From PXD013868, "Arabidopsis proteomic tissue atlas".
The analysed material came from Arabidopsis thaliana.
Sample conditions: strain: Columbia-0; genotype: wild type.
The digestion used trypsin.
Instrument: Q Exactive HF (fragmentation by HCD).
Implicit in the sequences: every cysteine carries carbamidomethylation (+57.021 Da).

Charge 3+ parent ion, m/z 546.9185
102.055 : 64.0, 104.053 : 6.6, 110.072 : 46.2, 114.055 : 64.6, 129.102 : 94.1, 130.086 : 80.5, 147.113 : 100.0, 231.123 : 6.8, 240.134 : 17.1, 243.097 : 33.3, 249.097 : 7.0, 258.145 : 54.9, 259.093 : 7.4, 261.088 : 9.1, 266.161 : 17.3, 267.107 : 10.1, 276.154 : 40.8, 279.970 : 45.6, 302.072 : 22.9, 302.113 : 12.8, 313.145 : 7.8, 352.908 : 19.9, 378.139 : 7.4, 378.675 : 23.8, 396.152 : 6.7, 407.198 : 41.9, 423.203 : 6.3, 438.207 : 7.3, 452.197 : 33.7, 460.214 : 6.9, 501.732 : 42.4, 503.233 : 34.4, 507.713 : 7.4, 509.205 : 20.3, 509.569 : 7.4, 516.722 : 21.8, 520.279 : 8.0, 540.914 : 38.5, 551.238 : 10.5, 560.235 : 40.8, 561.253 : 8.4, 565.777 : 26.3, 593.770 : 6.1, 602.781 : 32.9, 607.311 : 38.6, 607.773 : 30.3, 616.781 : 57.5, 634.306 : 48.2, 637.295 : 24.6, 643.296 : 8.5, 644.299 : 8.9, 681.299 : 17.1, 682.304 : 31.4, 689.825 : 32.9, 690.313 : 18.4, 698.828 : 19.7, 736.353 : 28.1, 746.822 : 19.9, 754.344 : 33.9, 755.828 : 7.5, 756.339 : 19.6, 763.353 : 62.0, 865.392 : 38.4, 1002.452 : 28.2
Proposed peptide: [+42.0106]-AEEHKHEESIMEK [high]
Modifications: acetylation on the N-terminus
Explained intensity: 84%
Backbone bonds with an ion: 12 of 12
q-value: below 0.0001
Order not fixed by the main ion series: none
Labelled peaks: y(1) at 147.113; y(1)-H2O at 129.102; y(1)-NH3 at 130.086; b(1) at 114.055; imm(E) at 102.055; y(12) 2+ at 763.353; b(10) 2+ at 616.781; y(2)-H2O at 258.145; y(10) 2+ at 634.306; imm(H) at 110.072; y(8) 2+ at 501.732; y(3) at 407.198; y(2) at 276.154; b(9) 2+ at 560.235; y(5) at 607.311; parent-H2O 3+ at 540.914; y(7) at 865.392; y(12)-H2O 2+ at 754.344; b(7) 2+ at 452.197; b(2) at 243.097; y(11)-H2O 2+ at 689.825; b(11) 2+ at 682.304; b(10)-H2O 2+ at 607.773; y(8) at 1002.452; y(6) at 736.353; y(9) 2+ at 565.777; b(5) at 637.295; b(6)-H2O 2+ at 378.675; b(8) 2+ at 516.722; b(4) at 509.205; b(12) 2+ at 746.822; y(11) 2+ at 698.828; b(6)-H2O at 756.339; y(11)-NH3 2+ at 690.313; int. HK at 266.161; b(9)-H2O 2+ at 551.238; int. EH at 267.107; int. ME at 261.088; y(4) at 520.279; b(8)-H2O 2+ at 507.713; int. EE at 259.093; int. EEH-H2O at 378.139; int. EH-H2O at 249.097; int. EEH at 396.152; imm(M) at 104.053